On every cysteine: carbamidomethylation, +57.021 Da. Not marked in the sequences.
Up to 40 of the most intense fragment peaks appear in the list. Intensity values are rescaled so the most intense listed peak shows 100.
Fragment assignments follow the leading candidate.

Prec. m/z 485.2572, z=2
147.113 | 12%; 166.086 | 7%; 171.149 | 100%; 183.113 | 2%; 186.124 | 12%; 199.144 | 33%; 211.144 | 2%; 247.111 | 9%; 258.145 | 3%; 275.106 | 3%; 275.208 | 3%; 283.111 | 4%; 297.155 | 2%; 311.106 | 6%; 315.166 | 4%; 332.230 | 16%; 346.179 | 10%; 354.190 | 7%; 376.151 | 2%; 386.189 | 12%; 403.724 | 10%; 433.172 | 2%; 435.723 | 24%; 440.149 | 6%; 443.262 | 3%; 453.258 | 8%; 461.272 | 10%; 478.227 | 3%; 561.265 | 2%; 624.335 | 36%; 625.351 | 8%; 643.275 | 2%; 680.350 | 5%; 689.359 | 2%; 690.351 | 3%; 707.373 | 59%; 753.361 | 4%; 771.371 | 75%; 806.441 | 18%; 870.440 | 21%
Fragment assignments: 147.113 [y1 +K] | 275.208 [y2 +K] | 332.230 [y3 +G] | 461.272 [y4 +E] | 624.335 [y5 +Y] | 771.371 [y6 +M(ox)] | 386.189 [y6^2+] | 870.440 [y7 +V] | 435.723 [y7^2+] | 199.144 [b2 +VV] | 346.179 [b3 +M(ox)] | 443.262 [y4-18] | 707.373 [y6-64] | 753.361 [y6-18] | 354.190 [y6-64^2+] | 806.441 [y7-64] | 403.724 [y7-64^2+] | 171.149 [a2] | 453.258 [precursor-64^2+] | 186.124 [internal GK] | 247.111 [internal VM(ox)] | 283.111 [internal M(ox)Y-28] | 297.155 [internal EGK-18] | 311.106 [internal M(ox)Y] | 315.166 [internal EGK] | 440.149 [internal M(ox)YE] | 478.227 [internal YEGK]
Candidates, best first:
1. VVM(ox)YEGKK | confident, 99%
Mods: oxidation on M3 | Molecular formula: C43H72N10O13S | Theoretical neutral mass: 968.5001 Da | Error: -0.3 ppm | Share of listed intensity explained: 92% | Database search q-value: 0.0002 | Protein match: Thrombospondin-1 (Thbs1, P35441) | Protein's organism: Mus musculus | Order taken from the database: none

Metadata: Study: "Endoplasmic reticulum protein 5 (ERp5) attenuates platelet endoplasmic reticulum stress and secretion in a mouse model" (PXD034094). Species sampled: Mus musculus. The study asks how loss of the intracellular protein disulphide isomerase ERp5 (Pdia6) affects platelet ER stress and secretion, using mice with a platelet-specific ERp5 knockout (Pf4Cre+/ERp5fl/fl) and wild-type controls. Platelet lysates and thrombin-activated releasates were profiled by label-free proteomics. Conditions of this sample: genotype: wild type; material: platelet releasate; treatment: thrombin 0.5 U/ml; time: 5 min; sex: male. Proteins were proteolysed with trypsin. Note that the data were acquired on Q Exactive HF with HCD fragmentation.